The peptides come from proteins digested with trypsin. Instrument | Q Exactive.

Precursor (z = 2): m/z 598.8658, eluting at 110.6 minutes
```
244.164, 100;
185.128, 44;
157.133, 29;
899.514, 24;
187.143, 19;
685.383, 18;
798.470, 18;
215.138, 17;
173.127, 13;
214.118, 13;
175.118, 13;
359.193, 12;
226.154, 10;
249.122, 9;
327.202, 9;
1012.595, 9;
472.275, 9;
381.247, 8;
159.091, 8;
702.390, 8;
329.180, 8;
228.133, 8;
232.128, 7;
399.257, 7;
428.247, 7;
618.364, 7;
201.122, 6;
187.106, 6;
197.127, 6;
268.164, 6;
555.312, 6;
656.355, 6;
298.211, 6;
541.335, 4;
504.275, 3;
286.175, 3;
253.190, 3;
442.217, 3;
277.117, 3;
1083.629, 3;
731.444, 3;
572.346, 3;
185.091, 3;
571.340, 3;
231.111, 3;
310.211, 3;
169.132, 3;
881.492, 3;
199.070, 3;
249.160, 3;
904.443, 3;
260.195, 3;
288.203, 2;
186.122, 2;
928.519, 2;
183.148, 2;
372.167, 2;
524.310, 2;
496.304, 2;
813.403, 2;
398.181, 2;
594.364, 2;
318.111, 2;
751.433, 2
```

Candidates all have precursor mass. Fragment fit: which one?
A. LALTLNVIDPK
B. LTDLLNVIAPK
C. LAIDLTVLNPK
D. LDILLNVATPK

Option A.

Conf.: near certain, 99%
Assigned peaks: 157.13 (a2); 185.13 (b2); 186.12 (NV-CO internal); 187.14 (LT-CO internal); 197.13 (LT-H2O internal); 214.12 (NV internal); 215.14 (LT internal); 226.15 (y2-H2O); 228.13 (LN internal); 244.16 (y2); 286.18 (y5^2); 298.21 (b3); 327.20 (LNV internal); 329.18 (TLN internal); 359.19 (y3); 381.25 (b4-H2O); 399.26 (b4); 428.25 (TLNV internal); 472.28 (y4); 571.34 (y5); 685.38 (y6); 798.47 (y7); 899.51 (y8); 1012.60 (y9); 1083.63 (y10)